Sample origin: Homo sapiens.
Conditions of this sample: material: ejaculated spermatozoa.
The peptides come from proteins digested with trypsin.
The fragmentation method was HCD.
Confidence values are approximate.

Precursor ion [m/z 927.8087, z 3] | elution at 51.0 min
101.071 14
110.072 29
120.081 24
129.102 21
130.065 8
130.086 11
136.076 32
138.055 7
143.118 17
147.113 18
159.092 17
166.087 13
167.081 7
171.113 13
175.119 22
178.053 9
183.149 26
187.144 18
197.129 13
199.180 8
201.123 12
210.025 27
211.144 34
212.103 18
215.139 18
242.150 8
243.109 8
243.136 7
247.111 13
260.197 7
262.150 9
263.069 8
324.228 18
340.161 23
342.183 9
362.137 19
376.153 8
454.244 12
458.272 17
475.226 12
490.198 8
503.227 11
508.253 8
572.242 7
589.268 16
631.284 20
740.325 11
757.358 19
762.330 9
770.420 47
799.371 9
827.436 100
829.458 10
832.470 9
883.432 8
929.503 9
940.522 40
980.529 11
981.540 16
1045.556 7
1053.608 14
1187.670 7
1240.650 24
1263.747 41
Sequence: VM(+15.99)DLNPAPNQYQMPLLLGPNTPVSR (confidence 0.99)
Mods: oxidation on M2; Monoisotopic mass: 2780.3990 Da; Precursor error: +1.9 ppm; Cleavages seen: 13 of 24; Protein match: Protein CIMAP1C (CIMAP1C, Q8IXM7); Protein positions: 151-175; Stretches of unproven order: V1-M2, P6-A7, P8-M13, P14-L15, P19-T21, P22-V23
Explained peaks:
m/z 175.119: y1
m/z 262.150: y2
m/z 458.272: y4
m/z 770.420: y7
m/z 827.436: y8
m/z 940.522: y9
m/z 1053.608: y10
m/z 1263.747: y12
m/z 247.111: b2
m/z 362.137: b3
m/z 475.226: b4
m/z 589.268: b5
m/z 757.358: b7
m/z 572.242: b5-NH3
m/z 740.325: b7-NH3
m/z 324.228: internal-PLL
m/z 340.161: internal-PNQ
m/z 342.183: internal-MPL
m/z 376.153: internal-M(+15.99)DL
m/z 490.198: internal-M(+15.99)DLN
m/z 503.227: internal-PNQY
m/z 508.253: internal-PAPNQ
m/z 631.284: internal-PNQYQ
m/z 762.330: internal-PNQYQM
m/z 101.071: imm. Q
m/z 136.076: imm. Y